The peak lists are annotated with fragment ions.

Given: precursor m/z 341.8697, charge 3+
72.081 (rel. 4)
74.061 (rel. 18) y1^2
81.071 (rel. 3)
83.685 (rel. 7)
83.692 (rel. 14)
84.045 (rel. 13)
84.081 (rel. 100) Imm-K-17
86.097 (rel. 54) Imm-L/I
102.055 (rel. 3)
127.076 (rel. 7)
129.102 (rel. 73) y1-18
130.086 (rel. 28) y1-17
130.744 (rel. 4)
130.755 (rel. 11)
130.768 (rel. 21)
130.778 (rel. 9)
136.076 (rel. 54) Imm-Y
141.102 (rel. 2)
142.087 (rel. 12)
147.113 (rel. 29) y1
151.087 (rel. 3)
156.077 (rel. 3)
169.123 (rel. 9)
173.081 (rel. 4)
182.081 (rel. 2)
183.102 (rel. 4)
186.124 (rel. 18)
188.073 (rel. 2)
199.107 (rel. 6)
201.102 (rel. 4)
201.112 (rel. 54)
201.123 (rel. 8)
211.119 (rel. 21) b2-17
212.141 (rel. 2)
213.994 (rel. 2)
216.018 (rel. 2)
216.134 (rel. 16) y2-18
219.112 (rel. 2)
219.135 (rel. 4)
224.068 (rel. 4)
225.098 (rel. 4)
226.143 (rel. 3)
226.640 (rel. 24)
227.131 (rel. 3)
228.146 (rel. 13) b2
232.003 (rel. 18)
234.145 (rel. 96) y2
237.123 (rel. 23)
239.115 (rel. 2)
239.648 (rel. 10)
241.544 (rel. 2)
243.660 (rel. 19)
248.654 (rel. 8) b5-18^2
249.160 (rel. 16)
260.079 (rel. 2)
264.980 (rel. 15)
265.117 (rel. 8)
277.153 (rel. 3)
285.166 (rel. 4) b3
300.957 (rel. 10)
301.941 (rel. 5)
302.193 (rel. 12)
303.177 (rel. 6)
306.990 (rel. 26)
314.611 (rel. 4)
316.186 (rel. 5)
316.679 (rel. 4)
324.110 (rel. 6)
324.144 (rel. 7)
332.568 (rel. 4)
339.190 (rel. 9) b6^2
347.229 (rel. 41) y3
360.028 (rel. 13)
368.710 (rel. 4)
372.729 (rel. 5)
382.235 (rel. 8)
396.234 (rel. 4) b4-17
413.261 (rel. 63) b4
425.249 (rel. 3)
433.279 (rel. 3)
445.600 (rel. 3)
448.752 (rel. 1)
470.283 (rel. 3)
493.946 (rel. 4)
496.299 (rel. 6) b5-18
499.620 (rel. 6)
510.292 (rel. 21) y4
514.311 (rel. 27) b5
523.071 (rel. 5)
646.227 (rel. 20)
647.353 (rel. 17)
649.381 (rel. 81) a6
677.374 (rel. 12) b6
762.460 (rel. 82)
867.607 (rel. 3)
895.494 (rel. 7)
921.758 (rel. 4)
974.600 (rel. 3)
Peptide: ARGKTYISK
Estimated confidence: firm, 99%
Chemical formula: C45H78N14O13
Bonds covered: 7 of 8
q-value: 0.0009
Measured neutral mass: 1022.587 Da

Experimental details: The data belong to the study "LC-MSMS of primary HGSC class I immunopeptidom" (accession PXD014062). The material is from Homo sapiens. Recorded for this sample: material: ovarian tumor tissue; clinical group: high-grade serous ovarian carcinoma; extract: MHC class I immunoprecipitated peptides (W6/32). No digest: the peptides were measured without adding a protease. MS instrument: Q Exactive HF.